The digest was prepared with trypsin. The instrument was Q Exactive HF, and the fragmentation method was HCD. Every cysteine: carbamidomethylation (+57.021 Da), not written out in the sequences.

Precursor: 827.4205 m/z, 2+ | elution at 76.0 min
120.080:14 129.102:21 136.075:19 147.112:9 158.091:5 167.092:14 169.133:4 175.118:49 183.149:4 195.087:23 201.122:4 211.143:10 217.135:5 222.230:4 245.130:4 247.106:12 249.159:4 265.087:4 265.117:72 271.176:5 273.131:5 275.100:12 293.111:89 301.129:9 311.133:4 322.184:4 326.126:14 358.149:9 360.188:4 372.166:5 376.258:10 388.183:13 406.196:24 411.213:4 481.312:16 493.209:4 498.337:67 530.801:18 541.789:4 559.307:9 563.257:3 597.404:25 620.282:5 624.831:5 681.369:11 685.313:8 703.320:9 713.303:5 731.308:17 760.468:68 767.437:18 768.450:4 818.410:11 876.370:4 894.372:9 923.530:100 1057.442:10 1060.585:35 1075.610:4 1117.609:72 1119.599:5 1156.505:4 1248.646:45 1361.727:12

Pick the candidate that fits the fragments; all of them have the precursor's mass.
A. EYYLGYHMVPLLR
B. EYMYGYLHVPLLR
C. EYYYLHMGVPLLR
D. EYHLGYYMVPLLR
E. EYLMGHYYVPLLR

Option E. The b and y ion matches total 8 for A, 8 for B, 8 for C, 8 for D and 19 for E.

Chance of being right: 0.99
Annotated peaks: y(1) 175.118, y(4) 498.337, y(5) 597.404, y(6) 760.468, y(7) 923.530, y(8) 1060.585, y(8)^2+ 530.801, y(9) 1117.609, y(9)^2+ 559.307, y(10) 1248.646, y(10)^2+ 624.831, y(11) 1361.727, y(11)^2+ 681.369, b(2) 293.111, b(3) 406.196, b(6) 731.308, b(7) 894.372, b(8) 1057.442, b(9) 1156.505, y(1)-NH3 158.091, y(2)-NH3 271.176, y(4)-NH3 481.312, b(2)-H2O 275.100, b(3)-H2O 388.183, b(6)-H2O 713.303, b(7)-H2O 876.370, a(2) 265.117, a(6) 703.320, precursor-H2O^2+ 818.410, int GH-CO 167.092, int PL-CO 183.149, int GH 195.087, int PL 211.143, int LM-CO 217.135, int LM 245.130, int HY-CO 273.131, int HY 301.129, int MGH 326.126, int GHY 358.149, int YVP 360.188, int HYYV 563.257, imm. Y 136.075